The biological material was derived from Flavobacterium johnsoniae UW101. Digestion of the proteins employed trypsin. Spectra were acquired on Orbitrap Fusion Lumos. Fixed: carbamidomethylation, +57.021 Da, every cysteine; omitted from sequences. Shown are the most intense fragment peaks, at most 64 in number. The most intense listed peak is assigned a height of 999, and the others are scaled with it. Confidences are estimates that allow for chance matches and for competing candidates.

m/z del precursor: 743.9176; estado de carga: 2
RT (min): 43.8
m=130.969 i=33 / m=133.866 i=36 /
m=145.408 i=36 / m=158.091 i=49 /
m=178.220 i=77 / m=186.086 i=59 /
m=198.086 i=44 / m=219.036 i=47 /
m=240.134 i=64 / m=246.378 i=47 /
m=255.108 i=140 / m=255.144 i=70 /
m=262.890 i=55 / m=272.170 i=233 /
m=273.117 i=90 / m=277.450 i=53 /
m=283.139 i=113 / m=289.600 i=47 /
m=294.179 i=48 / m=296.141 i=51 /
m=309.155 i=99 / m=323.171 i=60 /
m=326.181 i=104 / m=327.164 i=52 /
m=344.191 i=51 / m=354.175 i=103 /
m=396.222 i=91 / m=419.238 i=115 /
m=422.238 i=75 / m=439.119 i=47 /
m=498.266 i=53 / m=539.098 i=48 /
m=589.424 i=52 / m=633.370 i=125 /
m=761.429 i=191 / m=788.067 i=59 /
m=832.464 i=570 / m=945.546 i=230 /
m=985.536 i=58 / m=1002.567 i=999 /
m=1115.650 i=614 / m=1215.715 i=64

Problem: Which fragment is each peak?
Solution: 272.170 -> y2 | 419.238 -> y3 | 633.370 -> y5 | 761.429 -> y6 | 832.464 -> y7 | 945.546 -> y8 | 1002.567 -> y9 | 1115.650 -> y10 | 186.086 -> b3 | 273.117 -> b4 | 255.144 -> y2-NH3 | 985.536 -> y9-NH3 | 255.108 -> b4-H2O | 354.175 -> b5-H2O | 158.091 -> a3

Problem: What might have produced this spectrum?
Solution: GGASVLGIAQTLFPR - 0.99

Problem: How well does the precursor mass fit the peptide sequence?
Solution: The theoretical m/z is 743.9225, which gives an error of -6.5 ppm.